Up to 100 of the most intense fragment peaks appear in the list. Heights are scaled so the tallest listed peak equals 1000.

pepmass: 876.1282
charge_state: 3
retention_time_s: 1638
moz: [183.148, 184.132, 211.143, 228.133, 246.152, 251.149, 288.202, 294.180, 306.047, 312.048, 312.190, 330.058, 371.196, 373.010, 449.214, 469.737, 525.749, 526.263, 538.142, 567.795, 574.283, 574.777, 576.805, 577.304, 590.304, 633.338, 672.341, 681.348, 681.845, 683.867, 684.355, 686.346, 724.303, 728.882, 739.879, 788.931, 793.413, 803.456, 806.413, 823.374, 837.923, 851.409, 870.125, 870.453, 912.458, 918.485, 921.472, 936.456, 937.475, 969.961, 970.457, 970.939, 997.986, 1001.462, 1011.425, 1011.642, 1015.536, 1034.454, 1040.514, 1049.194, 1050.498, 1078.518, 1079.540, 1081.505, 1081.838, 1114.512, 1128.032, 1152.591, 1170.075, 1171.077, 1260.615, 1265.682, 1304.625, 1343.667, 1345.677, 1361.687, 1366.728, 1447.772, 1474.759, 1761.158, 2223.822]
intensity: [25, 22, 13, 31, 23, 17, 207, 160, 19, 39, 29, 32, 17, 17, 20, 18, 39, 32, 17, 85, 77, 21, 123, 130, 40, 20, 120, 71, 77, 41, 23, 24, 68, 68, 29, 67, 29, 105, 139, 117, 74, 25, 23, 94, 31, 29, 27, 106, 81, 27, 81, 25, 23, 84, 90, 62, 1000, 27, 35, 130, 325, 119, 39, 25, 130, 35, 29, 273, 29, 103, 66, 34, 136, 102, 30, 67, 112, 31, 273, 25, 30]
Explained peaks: [(183.148, "internal-PL-CO"), (211.143, "internal-PL"), (228.133, "internal-IN"), (251.149, "internal-IH"), (288.202, "y2"), (294.180, "internal-PLT-H2O"), (312.190, "internal-PLT"), (449.214, "b3"), (525.749, "b9++"), (567.795, "y10-H2O++"), (574.283, "b10++"), (576.805, "y10++"), (577.304, "y10++ 13C"), (633.338, "y11++"), (672.341, "b12-H2O++"), (681.348, "b12++"), (681.845, "b12++ 13C"), (683.867, "y12++"), (724.303, "b6"), (728.882, "b13-H2O++"), (788.931, "y14++"), (803.456, "y7"), (806.413, "b14++"), (823.374, "b7"), (870.125, "parent-H2O+++"), (870.453, "parent-NH3+++"), (912.458, "b16++"), (918.485, "y8"), (936.456, "b8"), (1015.536, "y9"), (1050.498, "b9"), (1152.591, "y10"), (1170.075, "b21++"), (1265.682, "y11"), (1343.667, "b12-H2O"), (1361.687, "b12"), (1366.728, "y12"), (1474.759, "b13")]
Candidate sequences: {"RYESGMVINPLTIHPDTTLAEIR": "99%"}
PTMs: none | Share of listed intensity explained: 69% | Bond coverage: 13 of 22 | Protein match: Inosine-5'-monophosphate dehydrogenase (guaB, A0A0H3C768)

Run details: Sample from Caulobacter vibrioides NA1000. Sample details: strain: NA1000; material: cells; genotype: wild type; time: exponential phase; medium: PYE; extract: SCX fraction, IMAC phosphopeptide enrichment. Digestion of the proteins employed trypsin. The mass spectrometer used was Q Exactive, with HCD as the fragmentation method.